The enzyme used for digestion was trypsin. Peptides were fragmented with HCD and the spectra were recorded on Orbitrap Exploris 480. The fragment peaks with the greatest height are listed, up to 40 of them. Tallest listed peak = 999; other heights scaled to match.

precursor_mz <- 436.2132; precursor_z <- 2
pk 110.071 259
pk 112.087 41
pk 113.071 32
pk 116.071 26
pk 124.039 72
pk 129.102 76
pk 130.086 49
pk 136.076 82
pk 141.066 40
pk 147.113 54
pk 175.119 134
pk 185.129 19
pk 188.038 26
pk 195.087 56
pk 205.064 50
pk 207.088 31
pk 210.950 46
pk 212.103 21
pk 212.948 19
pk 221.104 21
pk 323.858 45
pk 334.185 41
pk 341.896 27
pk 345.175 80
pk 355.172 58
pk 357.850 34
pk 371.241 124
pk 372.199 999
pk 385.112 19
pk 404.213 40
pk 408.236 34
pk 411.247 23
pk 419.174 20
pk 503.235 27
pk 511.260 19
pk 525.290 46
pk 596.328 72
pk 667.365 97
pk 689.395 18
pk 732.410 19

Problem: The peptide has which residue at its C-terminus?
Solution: R, that is, arginine.

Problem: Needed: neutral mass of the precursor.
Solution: 870.412 Da, which is the difference m/z − 1.00728 multiplied by 2.

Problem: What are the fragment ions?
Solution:
- y1 +R, 175.119
- y3 +HV, 411.247
- y4 +N, 525.290
- y5 +A, 596.328
- y6 +A, 667.365
- y6^2, 334.185
- b2 +GM[Oxidation], 205.064
- b2-CH4SO, 141.066
- b3-CH4SO, 212.103
- precursor-CH4SO^2, 404.213
- imm(H), 110.071
- imm(R-NH3), 112.087

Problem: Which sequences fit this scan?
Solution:
- GM[Oxidation]AANHVR (prob. 0.99)